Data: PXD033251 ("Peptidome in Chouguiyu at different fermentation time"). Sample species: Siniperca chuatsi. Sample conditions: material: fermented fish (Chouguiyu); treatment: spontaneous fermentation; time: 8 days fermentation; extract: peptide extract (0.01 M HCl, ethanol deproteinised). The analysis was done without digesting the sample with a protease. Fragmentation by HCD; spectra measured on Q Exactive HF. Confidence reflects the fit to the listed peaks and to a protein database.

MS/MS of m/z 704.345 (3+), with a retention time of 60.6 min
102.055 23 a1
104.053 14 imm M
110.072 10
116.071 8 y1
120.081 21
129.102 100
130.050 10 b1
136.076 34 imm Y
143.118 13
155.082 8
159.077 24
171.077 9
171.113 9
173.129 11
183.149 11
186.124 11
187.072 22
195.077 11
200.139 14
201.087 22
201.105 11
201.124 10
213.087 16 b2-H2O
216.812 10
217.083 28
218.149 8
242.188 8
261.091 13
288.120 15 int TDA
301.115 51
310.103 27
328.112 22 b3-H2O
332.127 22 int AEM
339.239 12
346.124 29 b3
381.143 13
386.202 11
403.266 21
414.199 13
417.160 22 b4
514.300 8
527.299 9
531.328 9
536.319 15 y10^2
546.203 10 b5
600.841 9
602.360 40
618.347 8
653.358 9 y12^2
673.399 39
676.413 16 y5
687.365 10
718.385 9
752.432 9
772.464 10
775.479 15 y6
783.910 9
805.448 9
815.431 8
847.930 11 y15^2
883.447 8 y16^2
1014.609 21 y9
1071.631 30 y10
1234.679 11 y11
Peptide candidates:
1) [+42.0106]-STDAEMEAYGPAAVYLRKP, probability 99%
Chemical formula: C93H143N23O31S
Monoisotopic mass: 2110.0041 Da
Bond coverage: 11 of 18
Measured neutral mass: 2110.013 Da